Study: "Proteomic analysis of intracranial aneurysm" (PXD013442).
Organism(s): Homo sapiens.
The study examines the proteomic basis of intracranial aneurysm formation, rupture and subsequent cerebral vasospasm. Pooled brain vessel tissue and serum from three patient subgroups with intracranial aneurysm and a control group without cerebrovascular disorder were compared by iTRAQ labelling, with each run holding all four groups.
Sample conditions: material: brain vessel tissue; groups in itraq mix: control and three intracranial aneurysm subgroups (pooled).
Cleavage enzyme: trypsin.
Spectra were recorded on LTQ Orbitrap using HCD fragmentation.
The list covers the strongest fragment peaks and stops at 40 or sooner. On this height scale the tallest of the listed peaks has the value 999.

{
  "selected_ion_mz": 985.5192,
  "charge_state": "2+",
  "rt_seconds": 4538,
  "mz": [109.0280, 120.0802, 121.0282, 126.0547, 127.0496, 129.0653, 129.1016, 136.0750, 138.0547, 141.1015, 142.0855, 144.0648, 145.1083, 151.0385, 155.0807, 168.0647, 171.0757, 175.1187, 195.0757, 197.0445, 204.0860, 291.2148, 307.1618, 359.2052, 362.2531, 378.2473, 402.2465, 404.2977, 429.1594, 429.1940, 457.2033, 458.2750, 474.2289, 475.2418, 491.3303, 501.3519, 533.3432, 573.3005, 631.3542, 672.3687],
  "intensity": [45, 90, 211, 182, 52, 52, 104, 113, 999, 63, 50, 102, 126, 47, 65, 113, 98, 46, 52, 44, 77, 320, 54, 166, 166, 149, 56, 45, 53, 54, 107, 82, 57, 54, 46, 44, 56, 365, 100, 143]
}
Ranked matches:
1) [iTRAQ4plex]-VDVDVPDVNIEGPDAK[iTRAQ4plex] | highly likely
Formula: C80[13C]6H140N20[15N]2O30
Error: -0.5 ppm
Intensity explained: 30%
Bonds covered: 7 of 15
Protein match: Neuroblast differentiation-associated protein AHNAK (AHNAK, Q09666)
Protein's organism: Homo sapiens
Order not fixed by the main ion series: V1-D2, P6-E11, G12-D14
Explained peaks: intact tag = 145.11; y1 = 291.21; b2 = 359.21; y2 = 362.25; b3 = 458.28; b4 = 573.30; y5 = 631.35; b5 = 672.37